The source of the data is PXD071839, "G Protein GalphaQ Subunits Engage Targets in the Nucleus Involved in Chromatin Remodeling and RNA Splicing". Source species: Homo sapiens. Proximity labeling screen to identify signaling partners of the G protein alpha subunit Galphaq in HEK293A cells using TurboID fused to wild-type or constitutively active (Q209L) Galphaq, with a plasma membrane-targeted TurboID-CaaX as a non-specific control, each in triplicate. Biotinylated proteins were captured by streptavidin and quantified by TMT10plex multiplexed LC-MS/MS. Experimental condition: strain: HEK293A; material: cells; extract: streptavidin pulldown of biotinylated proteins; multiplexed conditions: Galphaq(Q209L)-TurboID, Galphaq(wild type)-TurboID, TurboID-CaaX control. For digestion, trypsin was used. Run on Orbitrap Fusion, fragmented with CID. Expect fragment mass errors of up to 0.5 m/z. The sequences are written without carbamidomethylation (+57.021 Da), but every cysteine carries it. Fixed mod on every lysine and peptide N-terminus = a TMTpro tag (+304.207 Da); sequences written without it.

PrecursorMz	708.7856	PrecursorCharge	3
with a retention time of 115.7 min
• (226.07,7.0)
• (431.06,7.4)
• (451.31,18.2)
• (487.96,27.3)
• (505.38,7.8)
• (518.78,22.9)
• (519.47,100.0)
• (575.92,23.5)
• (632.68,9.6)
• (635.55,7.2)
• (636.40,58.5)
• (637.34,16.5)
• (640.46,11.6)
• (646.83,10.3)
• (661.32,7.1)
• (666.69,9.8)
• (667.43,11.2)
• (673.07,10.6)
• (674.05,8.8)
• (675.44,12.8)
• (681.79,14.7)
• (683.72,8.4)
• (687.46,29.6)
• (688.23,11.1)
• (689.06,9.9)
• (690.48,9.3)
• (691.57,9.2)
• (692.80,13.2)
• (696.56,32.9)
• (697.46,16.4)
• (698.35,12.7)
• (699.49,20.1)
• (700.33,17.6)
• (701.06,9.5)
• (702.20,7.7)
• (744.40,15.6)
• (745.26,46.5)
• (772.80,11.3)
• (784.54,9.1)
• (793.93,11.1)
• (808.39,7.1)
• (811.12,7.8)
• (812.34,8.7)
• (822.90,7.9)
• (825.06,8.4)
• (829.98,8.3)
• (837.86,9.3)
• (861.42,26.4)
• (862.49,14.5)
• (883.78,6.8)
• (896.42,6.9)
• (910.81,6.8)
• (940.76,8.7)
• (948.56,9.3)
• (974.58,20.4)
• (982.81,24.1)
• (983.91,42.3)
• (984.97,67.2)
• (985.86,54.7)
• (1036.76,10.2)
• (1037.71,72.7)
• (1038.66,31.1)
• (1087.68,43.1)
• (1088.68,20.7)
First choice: SLMPQIIPGKK (firm)
Monoisotopic mass: 2123.3322 Da; Error: +1.3 ppm; Matched intensity: 49%; Bonds covered: 9 of 10; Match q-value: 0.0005; Source protein: Protein O-mannosyl-transferase TMTC3 (TMTC3, Q6ZXV5); Taxon: Homo sapiens; Order not shown by the fragments: S1-L2
Fragment assignments:
- y(1)++, 226.07
- y(1)+, 451.31
- b(6)++, 487.96
- b(2)+, 505.38
- y(4)++, 519.47
- y(5)++, 575.92
- y(6)++, 632.68
- b(3)+, 636.40
- b(3)+ 13C, 637.34
- y(7)++, 696.56
- y(8)++, 745.26
- b(10)++, 837.86
- b(5)+, 861.42
- b(5)+ 13C, 862.49
- y(2)+, 883.78
- y(3)+, 940.76
- b(6)+, 974.58
- y(4)+, 1037.71
- y(4)+ 13C, 1038.66
- b(7)+, 1087.68
- b(7)+ 13C, 1088.68